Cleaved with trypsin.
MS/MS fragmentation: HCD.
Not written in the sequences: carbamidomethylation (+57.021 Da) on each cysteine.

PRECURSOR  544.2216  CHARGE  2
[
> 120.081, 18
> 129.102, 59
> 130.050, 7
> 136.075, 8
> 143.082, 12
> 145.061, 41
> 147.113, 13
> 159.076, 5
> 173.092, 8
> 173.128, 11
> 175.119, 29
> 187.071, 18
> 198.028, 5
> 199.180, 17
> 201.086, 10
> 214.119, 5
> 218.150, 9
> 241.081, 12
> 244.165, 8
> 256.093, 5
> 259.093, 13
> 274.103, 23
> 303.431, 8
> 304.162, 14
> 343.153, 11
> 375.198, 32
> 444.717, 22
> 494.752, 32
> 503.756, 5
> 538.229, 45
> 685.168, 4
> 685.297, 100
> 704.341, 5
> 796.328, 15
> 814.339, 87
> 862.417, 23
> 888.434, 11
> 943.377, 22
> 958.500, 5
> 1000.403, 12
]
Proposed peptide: SGEEFM[Dioxidation]AER [probable]
PTMs: dioxidation on M6 | Formula: C43H66N12O19S | Calculated mass: 1086.4288 Da | Mass error: -0.1 ppm | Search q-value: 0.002 | Observed mass: 1086.429 Da | Residues the ladder does not order: none
Ion assignments:
- imm(F), 120.08
- b2, 145.06
- int(GE-CO), 159.08
- int(AE-CO), 173.09
- y1, 175.12
- int(GE), 187.07
- int(AE), 201.09
- int(EE-H2O), 241.08
- b3-H2O, 256.09
- int(EE), 259.09
- b3, 274.10
- y2, 304.16
- y5^2, 343.15
- y3, 375.20
- y4, 538.23
- y5, 685.30
- y6-H2O, 796.33
- y6, 814.34
- y7, 943.38
- y8, 1000.40